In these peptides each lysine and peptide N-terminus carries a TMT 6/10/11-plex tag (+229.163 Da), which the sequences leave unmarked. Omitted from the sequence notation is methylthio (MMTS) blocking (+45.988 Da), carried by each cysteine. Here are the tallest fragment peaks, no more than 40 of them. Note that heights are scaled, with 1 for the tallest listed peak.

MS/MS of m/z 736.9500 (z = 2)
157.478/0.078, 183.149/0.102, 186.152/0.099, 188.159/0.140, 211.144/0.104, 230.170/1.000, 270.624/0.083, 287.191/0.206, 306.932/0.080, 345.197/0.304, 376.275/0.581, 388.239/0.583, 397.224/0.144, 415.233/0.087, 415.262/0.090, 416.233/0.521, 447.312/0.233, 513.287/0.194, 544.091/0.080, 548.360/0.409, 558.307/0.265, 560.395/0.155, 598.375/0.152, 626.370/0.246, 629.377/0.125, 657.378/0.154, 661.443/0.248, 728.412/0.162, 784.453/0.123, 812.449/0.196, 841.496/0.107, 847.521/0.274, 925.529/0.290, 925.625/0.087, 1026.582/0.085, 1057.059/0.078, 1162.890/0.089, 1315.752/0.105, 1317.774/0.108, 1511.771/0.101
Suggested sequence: GEPIWLTAK (99%)
Elemental formula: C64[13C]8H115N13[15N]2O17
Share of listed intensity explained: 70%
Source protein: Ectonucleotide pyrophosphatase/phosphodiesterase family member 1 (ENPP1, B7NZB8)
Taxon: Oryctolagus cuniculus
What each peak is:
y1 +K	376.28
y2 +A	447.31
y3 +T	548.36
y4 +L	661.44
y5 +W	847.52
b1 +G	287.19
b2 +E	416.23
b3 +P	513.29
b4 +I	626.37
b5 +W	812.45
b6 +L	925.53
b7 +T	1026.58
y5-H2O^2+	415.26
a2	388.24
a4	598.38
a5	784.45
int PI-CO	183.15
int PI	211.14
int PIW	397.22
whole tag	230.17

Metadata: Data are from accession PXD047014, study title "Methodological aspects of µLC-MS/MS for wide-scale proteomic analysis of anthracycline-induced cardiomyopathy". Sample: Oryctolagus cuniculus. The protein sample was treated with trypsin for digestion. These are HCD spectra acquired on Q Exactive.